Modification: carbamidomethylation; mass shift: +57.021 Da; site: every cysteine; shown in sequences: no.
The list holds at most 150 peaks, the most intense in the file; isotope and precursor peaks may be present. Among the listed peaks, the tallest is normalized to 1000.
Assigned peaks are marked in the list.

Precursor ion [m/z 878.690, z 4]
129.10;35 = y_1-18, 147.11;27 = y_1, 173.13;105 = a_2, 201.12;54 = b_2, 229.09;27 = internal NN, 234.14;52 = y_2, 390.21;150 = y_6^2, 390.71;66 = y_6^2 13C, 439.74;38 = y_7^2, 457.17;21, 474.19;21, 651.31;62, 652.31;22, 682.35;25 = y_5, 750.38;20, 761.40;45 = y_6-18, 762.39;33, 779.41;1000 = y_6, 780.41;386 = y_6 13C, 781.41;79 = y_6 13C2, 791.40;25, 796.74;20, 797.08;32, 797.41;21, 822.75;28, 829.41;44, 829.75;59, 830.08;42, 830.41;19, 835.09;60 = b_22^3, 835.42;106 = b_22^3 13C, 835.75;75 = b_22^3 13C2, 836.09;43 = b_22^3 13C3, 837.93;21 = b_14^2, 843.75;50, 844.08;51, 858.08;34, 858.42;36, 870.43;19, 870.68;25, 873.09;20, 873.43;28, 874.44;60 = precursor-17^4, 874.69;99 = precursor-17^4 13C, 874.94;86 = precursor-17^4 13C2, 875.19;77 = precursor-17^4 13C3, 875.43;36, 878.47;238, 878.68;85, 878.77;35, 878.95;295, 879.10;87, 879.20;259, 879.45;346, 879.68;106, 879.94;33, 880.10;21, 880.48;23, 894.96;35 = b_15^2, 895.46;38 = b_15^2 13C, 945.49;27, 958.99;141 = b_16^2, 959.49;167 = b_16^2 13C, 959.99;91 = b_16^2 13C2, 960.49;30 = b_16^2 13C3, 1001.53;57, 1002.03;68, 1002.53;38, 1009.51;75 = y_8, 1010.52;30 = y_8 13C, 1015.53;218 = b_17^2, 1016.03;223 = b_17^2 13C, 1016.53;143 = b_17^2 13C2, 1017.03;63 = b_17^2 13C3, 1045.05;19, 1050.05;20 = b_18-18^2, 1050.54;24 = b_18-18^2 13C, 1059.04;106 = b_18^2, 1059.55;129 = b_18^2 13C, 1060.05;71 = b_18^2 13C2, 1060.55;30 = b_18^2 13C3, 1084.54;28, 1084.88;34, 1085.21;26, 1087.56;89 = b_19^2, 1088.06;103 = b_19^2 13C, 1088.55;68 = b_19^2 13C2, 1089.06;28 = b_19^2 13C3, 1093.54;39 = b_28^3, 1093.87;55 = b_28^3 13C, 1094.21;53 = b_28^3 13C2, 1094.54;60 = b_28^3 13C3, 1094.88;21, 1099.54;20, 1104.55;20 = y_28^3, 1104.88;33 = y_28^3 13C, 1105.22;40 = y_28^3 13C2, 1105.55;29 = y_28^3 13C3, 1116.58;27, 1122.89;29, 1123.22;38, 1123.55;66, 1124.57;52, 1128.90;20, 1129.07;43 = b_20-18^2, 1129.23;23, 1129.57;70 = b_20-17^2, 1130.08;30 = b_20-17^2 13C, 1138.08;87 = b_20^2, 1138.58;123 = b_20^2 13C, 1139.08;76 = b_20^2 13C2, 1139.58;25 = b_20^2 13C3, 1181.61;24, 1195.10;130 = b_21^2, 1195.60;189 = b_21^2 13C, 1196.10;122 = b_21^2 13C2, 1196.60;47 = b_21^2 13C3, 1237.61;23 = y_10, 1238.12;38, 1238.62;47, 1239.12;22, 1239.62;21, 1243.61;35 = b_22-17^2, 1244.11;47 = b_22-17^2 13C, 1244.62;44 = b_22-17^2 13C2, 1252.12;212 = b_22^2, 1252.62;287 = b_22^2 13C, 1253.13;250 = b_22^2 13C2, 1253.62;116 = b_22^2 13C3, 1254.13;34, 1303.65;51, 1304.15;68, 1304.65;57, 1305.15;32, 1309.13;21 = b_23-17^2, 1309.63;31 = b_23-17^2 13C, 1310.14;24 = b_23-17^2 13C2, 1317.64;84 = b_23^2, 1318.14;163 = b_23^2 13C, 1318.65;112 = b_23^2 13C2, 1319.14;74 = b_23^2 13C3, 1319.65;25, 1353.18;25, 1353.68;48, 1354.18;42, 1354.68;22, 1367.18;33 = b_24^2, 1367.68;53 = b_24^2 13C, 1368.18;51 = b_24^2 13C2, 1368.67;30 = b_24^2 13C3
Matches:
- SLMTLRTCLEALRENQISGTNNMVPYRESK, confident, 99%
Chemical formula: C146H247N45O49S3 | Explained intensity: 69% | Backbone bonds with an ion: 15 of 29 | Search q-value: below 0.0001 | Protein: Kinesin-like protein (LOC113498683, A0A7E5W254) | Neutral mass: 3510.731 Da | Residues the ladder does not order: S1-L2, M3-E14, Y26-E28

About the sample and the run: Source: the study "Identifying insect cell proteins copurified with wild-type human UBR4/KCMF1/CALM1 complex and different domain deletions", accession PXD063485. The analysed material came from Trichoplusia ni. Sample conditions: strain: High Five cells; material: purified recombinant human UBR4/KCMF1/CALM1 complex with copurified insect proteins; extract: HisTrap affinity and size-exclusion purification. Proteins were subjected to digestion with trypsin. Measured on Orbitrap Exploris 480 (HCD).